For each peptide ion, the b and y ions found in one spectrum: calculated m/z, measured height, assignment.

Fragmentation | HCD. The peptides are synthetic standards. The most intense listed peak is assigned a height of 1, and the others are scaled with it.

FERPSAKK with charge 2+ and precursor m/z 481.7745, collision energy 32
  [816.436]=1.00 b7
  [147.113]=0.62 y1
  [688.341]=0.45 b6
  [433.219]=0.27 b3
  [275.208]=0.09 y2
  [617.304]=0.09 b5
  [277.118]=0.07 b2
  [530.330]=0.05 y5
  [815.473]=0.05 y7
  [343.719]=0.03 y6^2
  [408.722]=0.03 b7^2
  [686.431]=0.03 y6
  [433.277]=0.02 y4
  [309.156]=0.01 b5^2

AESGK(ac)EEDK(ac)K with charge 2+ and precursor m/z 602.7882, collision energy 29
  [1004.490]=1.00 y8
  [201.087]=0.62 b2
  [690.330]=0.61 y5
  [502.748]=0.52 y8^2
  [317.218]=0.47 y2
  [917.457]=0.35 y7
  [561.288]=0.25 y4
  [147.113]=0.22 y1
  [430.722]=0.19 y6^2
  [432.245]=0.19 y3
  [860.436]=0.17 y6
  [288.119]=0.12 b3
  [515.246]=0.09 b5
  [459.232]=0.08 y7^2
  [567.270]=0.03 y9^2
  [888.358]=0.03 b8

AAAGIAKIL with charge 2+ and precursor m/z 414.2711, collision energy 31
  [143.081]=1.00 b2
  [444.318]=0.35 y4
  [614.424]=0.27 y6
  [373.281]=0.21 y3
  [271.140]=0.16 b4
  [132.102]=0.15 y1
  [685.461]=0.15 y7
  [245.186]=0.14 y2
  [214.119]=0.09 b3
  [384.224]=0.09 b5
  [279.205]=0.08 y5^2
  [557.402]=0.06 y5
  [696.440]=0.06 b8
  [455.261]=0.04 b6
  [343.234]=0.03 y7^2
  [756.498]=0.02 y8

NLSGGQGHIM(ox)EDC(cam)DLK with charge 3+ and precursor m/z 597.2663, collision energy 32
  [781.832]=1.00 y14^2
  [260.197]=0.39 y2
  [738.316]=0.38 y13^2
  [228.134]=0.29 b2
  [147.113]=0.25 y1
  [535.254]=0.14 y4
  [1039.443]=0.14 y8
  [709.806]=0.13 y12^2
  [926.359]=0.13 y7
  [617.266]=0.12 y10^2
  [779.324]=0.12 y6
  [588.755]=0.09 y9^2
  [650.281]=0.07 y5
  [822.343]=0.07 b15^2
  [315.166]=0.03 b3
  [375.224]=0.03 y3
  [681.295]=0.03 y11^2
  [838.374]=0.03 y15^2
  [1176.502]=0.03 y9

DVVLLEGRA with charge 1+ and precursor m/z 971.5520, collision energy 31
  [856.525]=1.00 y8
  [314.171]=0.65 b3
  [427.255]=0.58 b4
  [303.178]=0.44 y3
  [882.504]=0.27 b8
  [540.339]=0.19 b5
  [215.103]=0.11 b2
  [669.382]=0.07 b6
  [757.457]=0.07 y7

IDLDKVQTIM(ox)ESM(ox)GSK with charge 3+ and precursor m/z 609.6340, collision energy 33
  [229.118]=1.00 b2
  [801.312]=0.81 y7
  [857.405]=0.67 y15^2
  [799.892]=0.50 y14^2
  [654.276]=0.30 y6
  [1015.443]=0.30 y9
  [525.234]=0.29 y5
  [913.499]=0.27 b8
  [1143.502]=0.26 y10
  [743.350]=0.24 y13^2
  [685.836]=0.21 y12^2
  [147.113]=0.18 y1
  [291.166]=0.16 y3
  [914.396]=0.15 y8
  [1242.570]=0.14 y11
  [684.393]=0.11 b6
  [438.202]=0.09 y4
  [401.159]=0.08 y7^2
  [812.451]=0.08 b7
  [234.145]=0.07 y2
  [585.324]=0.07 b5
  [342.202]=0.05 b3
  [457.702]=0.05 y8^2
  [457.229]=0.04 b4
  [406.729]=0.03 b7^2
  [508.225]=0.02 y9^2
  [840.895]=0.02 b15^2

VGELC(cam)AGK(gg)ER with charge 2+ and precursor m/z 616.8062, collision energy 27
  [834.389]=1.00 y6
  [674.358]=0.64 y5
  [603.321]=0.53 y4
  [286.140]=0.50 b3
  [947.473]=0.32 y7
  [567.272]=0.28 y9^2
  [474.240]=0.21 y7^2
  [399.224]=0.17 b4
  [157.097]=0.12 b2
  [529.750]=0.12 b9^2
  [417.698]=0.11 y6^2
  [538.761]=0.11 y8^2
  [1133.537]=0.10 y9
  [304.162]=0.09 y2
  [546.299]=0.07 y3
  [559.254]=0.07 b5
  [630.292]=0.07 b6
  [175.119]=0.05 y1
  [1076.515]=0.05 y8
  [929.451]=0.04 b8
  [1058.494]=0.04 b9